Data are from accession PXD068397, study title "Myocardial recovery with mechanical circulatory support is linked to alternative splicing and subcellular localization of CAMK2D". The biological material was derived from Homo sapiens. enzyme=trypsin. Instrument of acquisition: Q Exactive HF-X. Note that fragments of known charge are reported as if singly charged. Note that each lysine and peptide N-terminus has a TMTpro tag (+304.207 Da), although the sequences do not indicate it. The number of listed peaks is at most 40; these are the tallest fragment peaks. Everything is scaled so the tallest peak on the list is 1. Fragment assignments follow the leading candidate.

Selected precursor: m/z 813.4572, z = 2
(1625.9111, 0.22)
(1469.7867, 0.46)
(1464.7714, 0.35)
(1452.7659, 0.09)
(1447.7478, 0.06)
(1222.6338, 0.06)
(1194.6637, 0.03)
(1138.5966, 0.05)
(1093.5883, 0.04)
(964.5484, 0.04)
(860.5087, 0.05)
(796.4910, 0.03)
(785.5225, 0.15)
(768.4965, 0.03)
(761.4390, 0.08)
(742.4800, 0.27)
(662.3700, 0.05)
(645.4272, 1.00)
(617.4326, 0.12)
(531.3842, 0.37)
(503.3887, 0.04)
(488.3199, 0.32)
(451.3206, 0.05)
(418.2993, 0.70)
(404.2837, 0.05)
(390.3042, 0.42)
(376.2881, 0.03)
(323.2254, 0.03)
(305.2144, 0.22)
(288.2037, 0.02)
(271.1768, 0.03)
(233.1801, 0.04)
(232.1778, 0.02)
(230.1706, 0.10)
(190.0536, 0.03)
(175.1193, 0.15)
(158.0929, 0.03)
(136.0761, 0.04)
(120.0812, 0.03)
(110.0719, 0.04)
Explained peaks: y1 +R at 175.1193 | y2 +I at 288.2037 | y4 +LS at 488.3199 | y8 at 964.5484 | y9 +E at 1093.5883 | y10 +E at 1222.6338 | b1 +V at 404.2837 | b3 +EE at 662.3700 | b4 +V at 761.4390 | b5 +V at 860.5087 | b7 +YD at 1138.5966 | y1-NH3 at 158.0929 | y2-NH3 at 271.1768 | a1 at 376.2881 | prec at 1625.9111 | immonium Y at 136.0761 | whole tag at 305.2144
Candidate: VEEVVYDLSIR
Estimated confidence: high, 99%
Lower-ranked matches: none in contention
Chemical formula: C67[13C]7H121N15[15N]2O23
Precursor error: +0.1 ppm
Bonds covered: 8 of 10
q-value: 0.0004
Protein match: Translin (TSN, Q15631)
Location: 205-215